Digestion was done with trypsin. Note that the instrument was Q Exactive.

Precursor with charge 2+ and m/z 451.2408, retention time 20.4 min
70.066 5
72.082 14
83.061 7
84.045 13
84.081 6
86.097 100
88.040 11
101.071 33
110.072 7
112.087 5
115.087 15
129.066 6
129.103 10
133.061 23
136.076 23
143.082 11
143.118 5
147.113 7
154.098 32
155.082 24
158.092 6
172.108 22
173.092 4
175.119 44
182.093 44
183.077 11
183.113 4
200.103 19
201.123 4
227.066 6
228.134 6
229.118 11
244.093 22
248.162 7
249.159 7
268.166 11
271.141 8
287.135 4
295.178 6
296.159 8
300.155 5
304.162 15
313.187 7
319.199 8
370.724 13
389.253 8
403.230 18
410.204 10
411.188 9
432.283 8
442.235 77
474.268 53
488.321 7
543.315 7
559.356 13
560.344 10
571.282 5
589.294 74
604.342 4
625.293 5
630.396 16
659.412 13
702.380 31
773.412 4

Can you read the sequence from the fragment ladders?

The neutral mass is 900.467 Da for the 2+ precursor at m/z 451.2408.

With water plus a proton (19.018) as the starting point, the y ladder from the C-terminus reads:
y1 175.119: +156.101 = R
y2 304.162: +129.043 = E
y3 403.230: +99.068 = V
y4 474.268: +71.038 = A
y5 589.294: +115.026 = D
y6 702.380: +113.086 = L/I
y7 773.412: +71.032 = A
Delta (MH+ - last y): 128.06 = Q

Reading the b ions from the N-terminus, with a proton (1.007) as the start:
b2 200.103: +199.096 = possibly A + Q
b3 313.187: +113.084 = L/I

The spectrum matches QAIDAVER, whose calculated mass is 900.466 Da. Telling L from I takes more than these masses.

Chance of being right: 0.99
Fragment assignments: 72.082 = imm(V); 84.045 = imm(E-H2O); 86.097 = imm(L/I); 88.040 = imm(D); 101.071 = a1; 112.087 = imm(R-NH3); 158.092 = y1-NH3; 172.108 = a2; 175.119 = y1; 182.093 = b2-H2O; 183.077 = b2-NH3; 200.103 = b2; 201.123 = int ID-CO; 229.118 = int ID; 287.135 = y2-NH3; 295.178 = b3-H2O; 296.159 = b3-NH3; 300.155 = int AID; 304.162 = y2; 313.187 = b3; 403.230 = y3; 410.204 = b4-H2O; 411.188 = b4-NH3; 442.235 = p-H2O(2+); 474.268 = y4; 571.282 = y5-H2O; 589.294 = y5; 702.380 = y6; 773.412 = y7